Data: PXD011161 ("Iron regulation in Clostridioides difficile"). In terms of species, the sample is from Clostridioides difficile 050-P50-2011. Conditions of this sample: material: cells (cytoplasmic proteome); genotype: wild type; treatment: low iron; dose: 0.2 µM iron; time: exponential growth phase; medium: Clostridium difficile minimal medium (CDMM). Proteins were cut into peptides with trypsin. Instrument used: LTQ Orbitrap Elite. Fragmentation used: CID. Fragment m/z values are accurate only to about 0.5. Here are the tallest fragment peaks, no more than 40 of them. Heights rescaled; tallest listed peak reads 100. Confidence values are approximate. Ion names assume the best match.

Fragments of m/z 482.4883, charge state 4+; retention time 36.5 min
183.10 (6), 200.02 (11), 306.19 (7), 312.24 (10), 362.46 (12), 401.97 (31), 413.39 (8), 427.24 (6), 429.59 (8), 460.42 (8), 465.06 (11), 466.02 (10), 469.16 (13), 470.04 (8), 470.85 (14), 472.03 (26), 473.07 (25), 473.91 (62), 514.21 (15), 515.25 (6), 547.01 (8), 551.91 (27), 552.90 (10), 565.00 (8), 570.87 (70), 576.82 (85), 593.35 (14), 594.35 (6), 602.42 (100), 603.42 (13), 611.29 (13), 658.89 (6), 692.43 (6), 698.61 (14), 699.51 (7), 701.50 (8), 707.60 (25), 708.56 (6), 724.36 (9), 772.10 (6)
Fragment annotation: [(312.24, "y_2"), (427.24, "y_3"), (551.91, "y_9++"), (602.42, "y_10++"), (401.97, "y_10+++"), (658.89, "y_11++"), (707.60, "y_12++"), (472.03, "y_12+++"), (772.10, "y_13++"), (576.82, "y_15+++"), (200.02, "b_2"), (514.21, "b_5"), (611.29, "b_6"), (724.36, "b_7"), (413.39, "b_8++"), (701.50, "b_13++"), (183.10, "b_2-NH3"), (692.43, "b_13-H2O++"), (593.35, "b_6-H2O or y_10-H2O++"), (515.25, "b_5 iso1")]
Suggested sequence: AQANEPLTEDGKFVN(deam)HR (high, 95%)
Formula: C82H127N25O29
Precursor error: +0.5 ppm
Intensity explained: 57%
Backbone bonds with an ion: 9 of 16
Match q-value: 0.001
Protein: DNA-directed RNA polymerase subunit beta (rpoB, Q18CF1)
Position in protein: 595-611
Measured neutral mass: 1925.924 Da
Residues whose order the peaks leave open: A1-Q2, A3-N4, E9-F13, H16-R17